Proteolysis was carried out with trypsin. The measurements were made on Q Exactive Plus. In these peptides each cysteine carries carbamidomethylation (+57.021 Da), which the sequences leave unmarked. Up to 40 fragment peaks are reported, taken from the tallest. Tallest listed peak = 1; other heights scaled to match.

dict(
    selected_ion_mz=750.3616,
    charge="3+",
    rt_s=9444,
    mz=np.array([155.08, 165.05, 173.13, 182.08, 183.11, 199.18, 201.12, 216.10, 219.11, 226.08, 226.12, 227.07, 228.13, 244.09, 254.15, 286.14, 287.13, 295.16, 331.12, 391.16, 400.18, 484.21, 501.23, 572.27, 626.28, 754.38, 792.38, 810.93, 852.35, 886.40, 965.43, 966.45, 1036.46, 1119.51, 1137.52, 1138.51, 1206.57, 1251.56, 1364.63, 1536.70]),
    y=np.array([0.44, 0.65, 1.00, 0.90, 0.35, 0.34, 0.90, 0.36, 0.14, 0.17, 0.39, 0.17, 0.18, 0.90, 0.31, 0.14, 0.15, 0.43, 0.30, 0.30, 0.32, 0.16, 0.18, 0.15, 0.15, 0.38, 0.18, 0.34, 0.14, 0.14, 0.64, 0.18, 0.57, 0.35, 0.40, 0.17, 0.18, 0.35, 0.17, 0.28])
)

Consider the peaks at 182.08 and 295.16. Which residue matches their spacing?
Gap 113.08: leucine or isoleucine (L/I), residue mass 113.08.

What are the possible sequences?
DQSPASHEIATNLGDFAISLY
Certainty: 99%

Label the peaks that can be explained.
y1 = 182.08; y2 = 295.16; b2 = 244.09; b3 = 331.12; b8 = 852.35; b9 = 965.43; b10 = 1036.46; b11 = 1137.52; b12 = 1251.56; b12²⁺ = 626.28; b13 = 1364.63; b15 = 1536.70; b2-H2O = 226.08; b2-NH3 = 227.07; b11-H2O = 1119.51; a2 = 216.10; internal-IS-CO = 173.13; internal-IS-H2O = 183.11; internal-IS = 201.12; internal-FA = 219.11; internal-NL = 228.13; internal-LGD = 286.14; internal-ATN = 287.13; internal-GDFA = 391.16; internal-NLGD = 400.18